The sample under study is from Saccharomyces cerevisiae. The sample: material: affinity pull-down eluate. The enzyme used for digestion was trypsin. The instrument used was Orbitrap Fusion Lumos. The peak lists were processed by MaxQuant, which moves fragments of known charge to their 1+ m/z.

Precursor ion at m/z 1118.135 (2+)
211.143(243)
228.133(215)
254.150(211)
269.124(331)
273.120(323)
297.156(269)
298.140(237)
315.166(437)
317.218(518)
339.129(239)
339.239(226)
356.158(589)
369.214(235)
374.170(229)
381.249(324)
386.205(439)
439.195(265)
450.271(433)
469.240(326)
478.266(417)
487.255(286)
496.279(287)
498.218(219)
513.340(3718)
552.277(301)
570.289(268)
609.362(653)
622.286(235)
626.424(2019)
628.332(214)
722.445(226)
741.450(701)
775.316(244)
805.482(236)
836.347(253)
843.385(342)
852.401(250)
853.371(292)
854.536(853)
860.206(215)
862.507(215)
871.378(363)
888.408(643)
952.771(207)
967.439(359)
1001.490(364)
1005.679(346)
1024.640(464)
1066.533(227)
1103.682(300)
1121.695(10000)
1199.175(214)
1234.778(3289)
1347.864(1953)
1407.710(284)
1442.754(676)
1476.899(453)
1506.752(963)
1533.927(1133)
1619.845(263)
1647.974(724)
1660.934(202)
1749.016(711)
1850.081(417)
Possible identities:
  ISNATTNGEILPGILDLPVGLK [secure]
Modifications: none; Monoisotopic mass: 2234.2522 Da; Source protein: Exocyst complex component SEC3 (SEC3, P33332); Residues whose order the peaks leave open: I1-N3, G13-I14, P18-V19, G20-K22
Peak annotations:
* 317.218 = y3 +GLK
* 513.340 = y5 +PV
* 626.424 = y6 +L
* 741.450 = y7 +D
* 854.536 = y8 +L
* 1024.640 = y10 +GI
* 1121.695 = y11 +P
* 1234.778 = y12 +L
* 1347.864 = y13 +I
* 1476.899 = y14 +E
* 1533.927 = y15 +G
* 1647.974 = y16 +N
* 1749.016 = y17 +T
* 1850.081 = y18 +T
* 315.166 = b3 +ISN
* 386.205 = b4 +A
* 487.255 = b5 +T
* 888.408 = b9
* 1001.490 = b10 +I
* 1103.682 = y11-H2O
* 297.156 = b3-H2O
* 298.140 = b3-NH3
* 469.240 = b5-H2O
* 570.289 = b6-H2O
* 871.378 = b9-NH3
* 211.143 = internal LP
* 254.150 = internal PVG
* 273.120 = internal SNA
* 374.170 = internal SNAT
* 381.249 = internal ILPG
* 496.279 = internal PGILD
* 609.362 = internal PGILDL